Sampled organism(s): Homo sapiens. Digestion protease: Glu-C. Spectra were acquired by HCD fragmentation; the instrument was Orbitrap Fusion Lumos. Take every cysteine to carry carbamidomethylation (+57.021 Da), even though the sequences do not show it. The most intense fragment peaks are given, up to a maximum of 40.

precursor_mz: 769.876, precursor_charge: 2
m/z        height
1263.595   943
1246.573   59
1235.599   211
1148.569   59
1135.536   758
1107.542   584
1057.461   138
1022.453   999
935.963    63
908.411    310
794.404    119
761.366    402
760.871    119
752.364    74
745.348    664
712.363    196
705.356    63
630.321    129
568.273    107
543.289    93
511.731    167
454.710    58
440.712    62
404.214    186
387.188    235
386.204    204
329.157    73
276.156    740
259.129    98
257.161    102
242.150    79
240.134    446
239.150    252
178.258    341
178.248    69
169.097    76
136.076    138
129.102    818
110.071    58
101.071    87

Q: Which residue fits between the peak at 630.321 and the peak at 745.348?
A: Subtraction gives 115.027, which matches the residue mass of aspartate (D) (115.027).

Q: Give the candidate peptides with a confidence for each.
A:
  DGRTLSDYNIQKE 99%

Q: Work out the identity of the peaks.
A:
immonium Q: 101.071
immonium Y: 136.076
int(IQ): 242.150
int(QK): 257.161
y(2)-NH3: 259.129
y(2): 276.156
b(3): 329.157
y(3)-H2O: 386.204
y(3)-NH3: 387.188
y(3): 404.214
b(8)^2: 454.710
b(9)^2: 511.731
b(5): 543.289
b(10)^2: 568.273
b(6): 630.321
y(12)^2: 712.363
b(7): 745.348
prec-H2O^2: 760.871
prec-NH3^2: 761.366
y(6): 794.404
b(8): 908.411
b(9): 1022.453
a(10): 1107.542
b(10): 1135.536
a(11): 1235.599
b(11)-NH3: 1246.573
b(11): 1263.595